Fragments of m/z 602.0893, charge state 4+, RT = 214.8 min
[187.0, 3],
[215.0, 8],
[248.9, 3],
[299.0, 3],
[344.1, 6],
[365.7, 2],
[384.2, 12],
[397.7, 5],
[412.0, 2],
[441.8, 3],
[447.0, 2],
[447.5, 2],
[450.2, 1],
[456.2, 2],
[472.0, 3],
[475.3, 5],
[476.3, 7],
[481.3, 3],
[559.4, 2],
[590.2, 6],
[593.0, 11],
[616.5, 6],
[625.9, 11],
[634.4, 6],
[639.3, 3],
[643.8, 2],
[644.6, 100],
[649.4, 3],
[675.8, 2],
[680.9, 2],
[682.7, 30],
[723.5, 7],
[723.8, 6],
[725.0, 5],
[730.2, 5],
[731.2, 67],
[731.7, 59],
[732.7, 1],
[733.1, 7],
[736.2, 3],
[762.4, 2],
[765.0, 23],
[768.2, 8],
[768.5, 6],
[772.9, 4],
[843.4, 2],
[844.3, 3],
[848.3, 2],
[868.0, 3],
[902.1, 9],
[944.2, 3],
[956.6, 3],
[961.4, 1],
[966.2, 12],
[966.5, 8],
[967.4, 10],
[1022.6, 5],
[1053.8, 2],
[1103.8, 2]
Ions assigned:
843.4 y7
956.6 y8 +I
649.4 y11^2 +VKN
902.1 y16^2
966.2 y18^2 +GA
644.6 y18^3
1022.6 y19^2 +I
731.2 y20^3 +F
765.0 y21^3 +T
215.0 b2 +IT
475.3 b4 +FI
848.3 b9
187.0 a2
Match: ITFIGAGSTIFVKNILGDVFHR (99%)
Theoretical neutral mass: 2404.3267 Da
Explained intensity: 46%
Cleavages seen: 9 of 21
Protein: Alpha-galactosidase (melA, P06720)
Protein positions: 7-28
Stretches of unproven order: G5-A6, G7-T9, I10-F11, V12-N14, L16-R22

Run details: Taxon: Escherichia coli. Experimental condition: material: cells. Protease used: trypsin. The mass spectrometer used for acquisition was LTQ Orbitrap Elite. Fragment m/z values are accurate only to about 0.5.